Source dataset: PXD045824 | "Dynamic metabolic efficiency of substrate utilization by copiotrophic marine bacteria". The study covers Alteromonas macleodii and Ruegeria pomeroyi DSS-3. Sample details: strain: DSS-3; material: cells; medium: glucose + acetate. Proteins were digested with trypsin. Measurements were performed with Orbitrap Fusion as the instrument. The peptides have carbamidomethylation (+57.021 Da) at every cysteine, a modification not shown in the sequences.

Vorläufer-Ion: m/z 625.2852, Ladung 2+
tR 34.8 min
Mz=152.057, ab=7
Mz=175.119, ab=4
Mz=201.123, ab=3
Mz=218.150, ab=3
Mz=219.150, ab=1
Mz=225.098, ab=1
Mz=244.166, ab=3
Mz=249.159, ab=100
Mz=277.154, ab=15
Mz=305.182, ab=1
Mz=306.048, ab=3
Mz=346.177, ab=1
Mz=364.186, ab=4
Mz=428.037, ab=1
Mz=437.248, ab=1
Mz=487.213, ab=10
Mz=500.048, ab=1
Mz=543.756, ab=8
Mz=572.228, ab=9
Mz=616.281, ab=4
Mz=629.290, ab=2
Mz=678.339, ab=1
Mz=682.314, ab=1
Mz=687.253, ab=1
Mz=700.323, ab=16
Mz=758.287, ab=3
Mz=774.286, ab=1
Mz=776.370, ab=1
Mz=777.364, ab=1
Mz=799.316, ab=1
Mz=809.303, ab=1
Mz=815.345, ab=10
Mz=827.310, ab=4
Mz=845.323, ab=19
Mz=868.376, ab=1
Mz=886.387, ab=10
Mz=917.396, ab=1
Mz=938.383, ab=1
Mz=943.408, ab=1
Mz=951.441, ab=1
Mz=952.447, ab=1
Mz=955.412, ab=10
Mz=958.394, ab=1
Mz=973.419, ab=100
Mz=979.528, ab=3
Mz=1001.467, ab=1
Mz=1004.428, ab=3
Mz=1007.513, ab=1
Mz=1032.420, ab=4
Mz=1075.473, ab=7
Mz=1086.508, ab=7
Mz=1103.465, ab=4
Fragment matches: 218.150 -> y2+ +AK | 305.182 -> y3+ +S | 678.339 -> y7+ | 815.345 -> y8+ +D(na) | 886.387 -> y9+ +A | 973.419 -> y10+ +S | 487.213 -> y10++ | 1086.508 -> y11+ +I | 543.756 -> y11++ | 277.154 -> b2+ +YI | 364.186 -> b3+ +S | 572.228 -> b5+ +AD(na) | 1032.420 -> b10+ | 1103.465 -> b11+ +A | 201.123 -> y2-NH3+ | 868.376 -> y9-H2O+ | 955.412 -> y10-H2O+ | 346.177 -> b3-H2O+ | 249.159 -> a2+ | 1004.428 -> a10+ | 1075.473 -> a11+ | 616.281 -> precursor-H2O++
Ranked matches:
1) YISADAQSSSAK + a sodium ion in place of a proton (+21.982 Da) (site open), probable
Neutral mass: 1248.556 Da